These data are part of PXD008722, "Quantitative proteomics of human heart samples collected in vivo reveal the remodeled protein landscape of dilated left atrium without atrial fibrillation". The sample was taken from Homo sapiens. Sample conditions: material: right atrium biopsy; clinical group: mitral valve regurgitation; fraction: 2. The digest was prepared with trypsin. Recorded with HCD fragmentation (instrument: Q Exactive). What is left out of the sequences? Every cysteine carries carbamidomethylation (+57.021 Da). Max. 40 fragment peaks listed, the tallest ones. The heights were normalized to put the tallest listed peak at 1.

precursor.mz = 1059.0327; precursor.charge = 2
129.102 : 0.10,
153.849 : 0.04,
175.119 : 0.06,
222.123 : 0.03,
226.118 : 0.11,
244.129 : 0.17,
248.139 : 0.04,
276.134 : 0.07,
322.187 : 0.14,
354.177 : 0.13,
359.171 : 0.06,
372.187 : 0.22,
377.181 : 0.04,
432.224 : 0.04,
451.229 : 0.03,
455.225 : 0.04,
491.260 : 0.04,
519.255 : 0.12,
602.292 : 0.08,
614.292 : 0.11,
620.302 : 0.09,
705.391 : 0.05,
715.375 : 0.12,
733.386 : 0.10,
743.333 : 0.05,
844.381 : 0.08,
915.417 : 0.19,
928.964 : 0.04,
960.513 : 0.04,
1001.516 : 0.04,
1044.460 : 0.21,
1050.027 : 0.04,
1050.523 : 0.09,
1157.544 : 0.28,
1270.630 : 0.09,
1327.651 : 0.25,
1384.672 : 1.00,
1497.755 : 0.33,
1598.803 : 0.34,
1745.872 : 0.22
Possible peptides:
1. DKQFTIGGLLEATEYEFR 99%
Mass error: +1.5 ppm
Explained intensity: 95%
Bond coverage: 17 of 17
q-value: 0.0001
Protein match: Titin (TTN, Q8WZ42)
Protein positions: 31414-31431
Protein's organism: Homo sapiens
Peak identities:
1384.67	y12
1598.80	y14
1497.76	y13
1157.54	y9
1327.65	y11
372.19	b3
1745.87	y15
1044.46	y8
915.42	y7
244.13	b2
322.19	y2
354.18	b3-H2O
519.26	b4
715.38	b6-H2O
614.29	y4
226.12	b2-H2O
733.39	b6
620.30	b5
1050.52	precursor-NH3^2
1270.63	y10
844.38	y6
602.29	b5-H2O
276.13	internal QF
175.12	y1
359.17	internal QFT-H2O
705.39	a6
743.33	y5
1050.03	precursor-H2O^2
377.18	internal QFT
960.51	b9
928.96	y16-NH3^2
1001.52	y17^2
491.26	a4
248.14	internal QF-CO
451.23	y3